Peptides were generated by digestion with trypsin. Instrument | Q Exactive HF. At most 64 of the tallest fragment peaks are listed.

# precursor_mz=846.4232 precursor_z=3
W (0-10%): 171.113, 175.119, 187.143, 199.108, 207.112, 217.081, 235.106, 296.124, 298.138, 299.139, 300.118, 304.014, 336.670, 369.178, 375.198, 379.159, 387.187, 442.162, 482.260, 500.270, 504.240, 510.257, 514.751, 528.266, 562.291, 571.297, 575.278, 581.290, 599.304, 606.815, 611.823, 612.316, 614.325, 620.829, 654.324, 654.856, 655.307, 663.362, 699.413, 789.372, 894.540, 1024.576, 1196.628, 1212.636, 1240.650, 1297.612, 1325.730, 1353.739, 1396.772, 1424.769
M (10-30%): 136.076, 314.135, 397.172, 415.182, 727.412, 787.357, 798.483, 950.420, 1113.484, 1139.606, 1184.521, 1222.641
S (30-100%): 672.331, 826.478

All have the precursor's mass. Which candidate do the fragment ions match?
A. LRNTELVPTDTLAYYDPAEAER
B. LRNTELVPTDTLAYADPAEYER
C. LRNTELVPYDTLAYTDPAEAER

A.

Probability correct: 0.99
Assigned peaks: y1 175.119, y3 375.198, y4 504.240, y5 575.278, y6 672.331, y6++ 336.670, y7 787.357, y8 950.420, y9 1113.484, y10 1184.521, y11 1297.612, b5 614.325, b6 727.412, b7 826.478, b9 1024.576, b10 1139.606, b11 1240.650, b11++ 620.829, b12 1353.739, b13 1424.769, y6-H2O 654.324, y6-NH3 655.307, b11-H2O 1222.641, b11-H2O++ 611.823, b11-NH3++ 612.316, a6 699.413, a7 798.483, a13 1396.772, int. PT-CO 171.113, int. PT 199.108, int. AY-CO 207.112, int. TD 217.081, int. AY 235.106, int. PTD-H2O 296.124, int. PAE 298.138, int. PTD 314.135, int. PAEA 369.178, int. PTDT 415.182, int. YYD 442.162, int. PTDTL 528.266, int. PTDTLA 599.304, immonium Y 136.076